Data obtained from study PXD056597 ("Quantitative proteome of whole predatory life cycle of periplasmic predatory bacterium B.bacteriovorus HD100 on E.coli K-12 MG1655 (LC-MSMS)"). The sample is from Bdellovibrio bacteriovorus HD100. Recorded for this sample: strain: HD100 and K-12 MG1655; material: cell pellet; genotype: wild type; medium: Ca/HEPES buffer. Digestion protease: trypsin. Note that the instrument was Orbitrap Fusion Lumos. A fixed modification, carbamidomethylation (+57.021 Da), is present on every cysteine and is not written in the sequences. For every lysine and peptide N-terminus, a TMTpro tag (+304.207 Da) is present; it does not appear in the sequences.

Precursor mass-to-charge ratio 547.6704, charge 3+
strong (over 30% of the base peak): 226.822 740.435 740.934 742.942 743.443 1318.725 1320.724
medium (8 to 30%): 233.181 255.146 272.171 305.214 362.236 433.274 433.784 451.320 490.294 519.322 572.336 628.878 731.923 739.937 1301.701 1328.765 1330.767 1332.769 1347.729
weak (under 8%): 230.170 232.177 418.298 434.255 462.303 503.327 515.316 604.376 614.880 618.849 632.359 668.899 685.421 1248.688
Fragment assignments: 272.17 y2 +PR | 604.38 y7(2+) | 434.26 b1 +E | 433.78 b2(2+) +K | 515.32 b3(2+) +Y | 572.34 b4(2+) +N | 628.88 b5(2+) +L | 685.42 b6(2+) +I | 255.15 y2-NH3 | 305.21 tag ion
Putative peptide: EKYNLIPR (near certain)
Modified residues: only the fixed ones
Taxon: Bdellovibrio bacteriovorus
Observed mass: 1639.989 Da